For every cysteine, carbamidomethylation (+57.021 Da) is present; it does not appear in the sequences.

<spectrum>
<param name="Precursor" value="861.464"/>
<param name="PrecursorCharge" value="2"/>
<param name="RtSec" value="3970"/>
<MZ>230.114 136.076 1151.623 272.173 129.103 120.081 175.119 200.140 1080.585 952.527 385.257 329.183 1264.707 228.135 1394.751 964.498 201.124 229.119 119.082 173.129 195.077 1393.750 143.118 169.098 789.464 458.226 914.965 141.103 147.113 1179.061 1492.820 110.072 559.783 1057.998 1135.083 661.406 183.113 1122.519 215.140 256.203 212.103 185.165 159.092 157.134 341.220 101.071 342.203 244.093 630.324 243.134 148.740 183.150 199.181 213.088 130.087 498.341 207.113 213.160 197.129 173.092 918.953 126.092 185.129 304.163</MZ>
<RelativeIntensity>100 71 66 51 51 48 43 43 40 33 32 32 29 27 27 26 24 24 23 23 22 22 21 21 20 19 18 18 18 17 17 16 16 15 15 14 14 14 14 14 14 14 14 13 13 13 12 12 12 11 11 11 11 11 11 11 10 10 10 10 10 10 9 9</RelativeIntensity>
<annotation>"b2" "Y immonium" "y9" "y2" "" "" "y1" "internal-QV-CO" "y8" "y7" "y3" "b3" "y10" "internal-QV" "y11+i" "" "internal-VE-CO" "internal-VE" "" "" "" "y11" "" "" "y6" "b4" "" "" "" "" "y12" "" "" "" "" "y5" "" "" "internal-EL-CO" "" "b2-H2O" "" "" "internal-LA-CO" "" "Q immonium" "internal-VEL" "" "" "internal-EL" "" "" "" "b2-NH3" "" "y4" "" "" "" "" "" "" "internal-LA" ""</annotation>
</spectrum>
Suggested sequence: TQVELAQYQYLLPR (confidence 99%)
Modifications: none | Theoretical neutral mass: 1720.9148 Da | Explained intensity: 59% | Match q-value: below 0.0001 | Precursor neutral mass: 1720.913 Da | Stretches of unproven order: T1-Q2

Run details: Conditions of this sample: organism: mouse cecal microbiota; treatment: 100% U-13C glucose labelling; medium: deoxygenated M9 medium with 0.3 g/L sodium thioglycolate; setting: anaerobic incubation. Enzymatic digestion was performed using trypsin. Fragmentation: HCD; instrument: Orbitrap Fusion Lumos.